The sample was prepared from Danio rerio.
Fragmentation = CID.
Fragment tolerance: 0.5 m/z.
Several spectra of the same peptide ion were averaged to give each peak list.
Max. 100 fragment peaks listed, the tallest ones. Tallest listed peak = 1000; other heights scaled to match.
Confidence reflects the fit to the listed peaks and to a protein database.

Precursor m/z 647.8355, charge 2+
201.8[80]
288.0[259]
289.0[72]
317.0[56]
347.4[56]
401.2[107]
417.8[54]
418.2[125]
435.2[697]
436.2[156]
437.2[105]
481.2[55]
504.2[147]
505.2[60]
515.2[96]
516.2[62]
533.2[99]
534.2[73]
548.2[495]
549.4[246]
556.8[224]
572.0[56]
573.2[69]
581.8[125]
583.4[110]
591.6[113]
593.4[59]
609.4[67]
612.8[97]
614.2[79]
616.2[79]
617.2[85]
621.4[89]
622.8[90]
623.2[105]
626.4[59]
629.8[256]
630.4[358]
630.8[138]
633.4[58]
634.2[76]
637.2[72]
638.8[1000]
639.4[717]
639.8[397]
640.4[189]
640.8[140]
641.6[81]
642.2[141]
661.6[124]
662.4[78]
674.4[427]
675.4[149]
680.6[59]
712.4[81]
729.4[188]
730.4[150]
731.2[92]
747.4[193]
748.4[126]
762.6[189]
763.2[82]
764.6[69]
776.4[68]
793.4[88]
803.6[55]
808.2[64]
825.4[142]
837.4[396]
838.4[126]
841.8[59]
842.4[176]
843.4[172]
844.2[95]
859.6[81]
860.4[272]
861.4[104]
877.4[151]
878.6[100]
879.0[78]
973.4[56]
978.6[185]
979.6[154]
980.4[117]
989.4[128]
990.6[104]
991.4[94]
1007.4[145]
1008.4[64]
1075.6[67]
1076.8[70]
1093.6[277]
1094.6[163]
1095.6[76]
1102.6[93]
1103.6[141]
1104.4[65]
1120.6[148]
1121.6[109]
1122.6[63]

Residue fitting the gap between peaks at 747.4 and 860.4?
Here the gap is 113.0, a match for leucine or isoleucine (L/I) with its residue mass of 113.1.

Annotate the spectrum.
435.2 [y3], 548.2 [y4], 661.6 [y5], 762.6 [y6], 877.4 [y7], 978.6 [y8], 1093.6 [y9], 317.0 [b3], 418.2 [b4], 533.2 [b5], 634.2 [b6], 747.4 [b7], 860.4 [b8], 1007.4 [b9], 1120.6 [b10], 1075.6 [y9-H2O], 401.2 [b4-NH3], 515.2 [b5-H2O], 616.2 [b6-H2O], 617.2 [b6-NH3], 729.4 [b7-H2O], 842.4 [b8-H2O], 989.4 [b9-H2O], 1102.6 [b10-H2O], 1103.6 [b10-NH3], 638.8 [p-H2O++], 436.2 [y3 13C], 861.4 [b8 13C], 878.6 [y7 13C], 1008.4 [b9 13C], 1094.6 [y9 13C], 1104.4 [b10-NH3 13C], 1121.6 [b10 13C]

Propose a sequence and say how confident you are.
{"NSDTDTILFIR": "very high, 99%"}

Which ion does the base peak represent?
The peak at m/z 638.8 is assigned to p-H2O++, which represents the whole peptide after loss of water.

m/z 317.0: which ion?
m/z 317.0 is due to b3, that is, the first 3 residues (NSD), charge 1+.

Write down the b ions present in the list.
b3, b4, b5, b6, b7, b8, b9 and b10.